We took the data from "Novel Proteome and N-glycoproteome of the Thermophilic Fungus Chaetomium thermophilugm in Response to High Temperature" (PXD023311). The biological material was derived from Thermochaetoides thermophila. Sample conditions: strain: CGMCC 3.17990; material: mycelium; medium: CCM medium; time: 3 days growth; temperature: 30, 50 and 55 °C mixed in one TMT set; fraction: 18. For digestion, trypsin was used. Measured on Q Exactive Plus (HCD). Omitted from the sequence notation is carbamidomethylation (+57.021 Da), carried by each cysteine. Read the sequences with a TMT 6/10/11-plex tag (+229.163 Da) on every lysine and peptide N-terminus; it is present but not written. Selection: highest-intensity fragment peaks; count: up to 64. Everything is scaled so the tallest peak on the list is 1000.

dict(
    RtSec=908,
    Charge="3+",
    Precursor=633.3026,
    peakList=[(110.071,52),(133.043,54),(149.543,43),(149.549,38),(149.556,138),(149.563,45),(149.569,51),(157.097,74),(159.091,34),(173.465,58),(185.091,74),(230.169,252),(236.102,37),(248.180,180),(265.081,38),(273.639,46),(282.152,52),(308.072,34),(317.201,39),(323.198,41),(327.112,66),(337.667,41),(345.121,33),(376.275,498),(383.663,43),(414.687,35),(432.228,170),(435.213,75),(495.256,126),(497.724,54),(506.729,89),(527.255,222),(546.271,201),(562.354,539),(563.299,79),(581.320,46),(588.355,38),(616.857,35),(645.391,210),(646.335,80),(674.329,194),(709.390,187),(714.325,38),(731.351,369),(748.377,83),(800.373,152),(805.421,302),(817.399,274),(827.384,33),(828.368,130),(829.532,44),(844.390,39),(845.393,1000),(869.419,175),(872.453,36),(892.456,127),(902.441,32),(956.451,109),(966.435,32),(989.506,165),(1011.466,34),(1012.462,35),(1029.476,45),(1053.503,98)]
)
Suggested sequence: SDNQGNPSCM[Oxidation]WK (prob. 99%)
Mods: oxidation on M10
Molecular formula: C73[13C]8H126N20[15N]2O26S2
Calculated mass: 1896.8864 Da
Mass error: -0.2 ppm
Intensity explained: 78%
Cleavages seen: 11 of 11
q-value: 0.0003
Source protein: Extracellular membrane protein CFEM domain-containing protein (CTHT_0031250, G0S4J7)
Location: 197-208
Species: Chaetomium thermophilum
Labelled peaks: y(1) at 376.28; y(2) at 562.35; y(3) at 709.39; y(4) at 869.42; y(4)^2 at 435.21; y(5) at 956.45; y(6) at 1053.50; y(6)^2 at 527.26; b(1) at 317.20; b(2) at 432.23; b(3) at 546.27; b(4) at 674.33; b(5) at 731.35; b(6) at 845.39; b(8) at 1029.48; y(3)-CH4SO at 645.39; y(4)-CH4SO at 805.42; y(5)-CH4SO at 892.46; y(6)-CH4SO at 989.51; y(6)-CH4SO^2 at 495.26; b(5)-NH3 at 714.33; b(6)-H2O at 827.38; b(6)-NH3 at 828.37; b(8)-H2O at 1011.47; a(4) at 646.34; a(6) at 817.40; int(PS-CO) at 157.10; int(PS) at 185.09; int(CM[Oxidation]) at 308.07; int(PSC-H2O) at 327.11; int(PSC) at 345.12; imm. C(cam) at 133.04; imm. W at 159.09; tag ion at 230.17; b(8)-H2O isotope at 1012.46